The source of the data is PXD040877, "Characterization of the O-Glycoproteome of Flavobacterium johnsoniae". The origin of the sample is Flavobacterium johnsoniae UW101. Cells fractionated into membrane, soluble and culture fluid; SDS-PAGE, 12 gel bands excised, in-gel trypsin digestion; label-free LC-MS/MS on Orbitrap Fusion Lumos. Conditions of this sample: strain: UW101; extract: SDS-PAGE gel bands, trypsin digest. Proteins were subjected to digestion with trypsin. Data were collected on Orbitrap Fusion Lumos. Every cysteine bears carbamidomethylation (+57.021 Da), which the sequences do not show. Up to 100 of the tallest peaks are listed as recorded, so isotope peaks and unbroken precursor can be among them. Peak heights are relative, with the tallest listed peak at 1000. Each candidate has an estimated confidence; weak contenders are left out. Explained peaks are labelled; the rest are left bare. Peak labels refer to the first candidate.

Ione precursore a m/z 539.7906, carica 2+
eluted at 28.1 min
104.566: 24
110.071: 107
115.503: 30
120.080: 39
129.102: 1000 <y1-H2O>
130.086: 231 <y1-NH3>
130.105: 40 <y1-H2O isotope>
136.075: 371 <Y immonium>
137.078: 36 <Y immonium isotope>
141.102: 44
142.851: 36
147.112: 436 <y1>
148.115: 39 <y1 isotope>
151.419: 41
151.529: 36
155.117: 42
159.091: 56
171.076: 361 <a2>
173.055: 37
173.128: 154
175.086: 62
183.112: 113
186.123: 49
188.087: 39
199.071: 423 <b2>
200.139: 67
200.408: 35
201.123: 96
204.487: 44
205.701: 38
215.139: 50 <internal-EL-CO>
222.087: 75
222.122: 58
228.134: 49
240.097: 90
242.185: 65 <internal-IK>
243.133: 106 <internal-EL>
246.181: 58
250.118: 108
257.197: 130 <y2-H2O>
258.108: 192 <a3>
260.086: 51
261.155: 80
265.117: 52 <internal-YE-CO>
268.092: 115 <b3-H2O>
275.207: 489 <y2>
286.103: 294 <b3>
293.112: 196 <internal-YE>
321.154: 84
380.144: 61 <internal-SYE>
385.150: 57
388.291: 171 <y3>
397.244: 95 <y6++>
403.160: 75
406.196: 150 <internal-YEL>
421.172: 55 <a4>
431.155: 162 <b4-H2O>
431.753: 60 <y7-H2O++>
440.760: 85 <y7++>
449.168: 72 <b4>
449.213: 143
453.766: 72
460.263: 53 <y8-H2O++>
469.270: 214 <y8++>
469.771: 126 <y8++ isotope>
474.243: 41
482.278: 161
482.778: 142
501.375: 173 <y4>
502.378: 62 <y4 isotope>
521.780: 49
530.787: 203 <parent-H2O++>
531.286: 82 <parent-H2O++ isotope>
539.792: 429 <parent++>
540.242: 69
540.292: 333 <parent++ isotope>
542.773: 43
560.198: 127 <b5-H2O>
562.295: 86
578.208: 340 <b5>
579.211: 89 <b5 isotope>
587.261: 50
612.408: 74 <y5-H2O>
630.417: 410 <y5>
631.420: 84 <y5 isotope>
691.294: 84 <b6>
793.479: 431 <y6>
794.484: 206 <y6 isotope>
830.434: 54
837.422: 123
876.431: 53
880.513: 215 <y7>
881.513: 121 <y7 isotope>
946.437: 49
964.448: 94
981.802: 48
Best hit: (+26)-DGSYELIKK, probability 0.85
Calculated monoisotopic mass: 1077.5706 Da; Mass error: -3.7 ppm; Share of listed intensity explained: 74%; Backbone bonds with an ion: 8 of 8; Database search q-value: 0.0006; Species: Flavobacterium johnsoniae; Measured neutral mass: 1077.567 Da; Residues the ladder does not order: none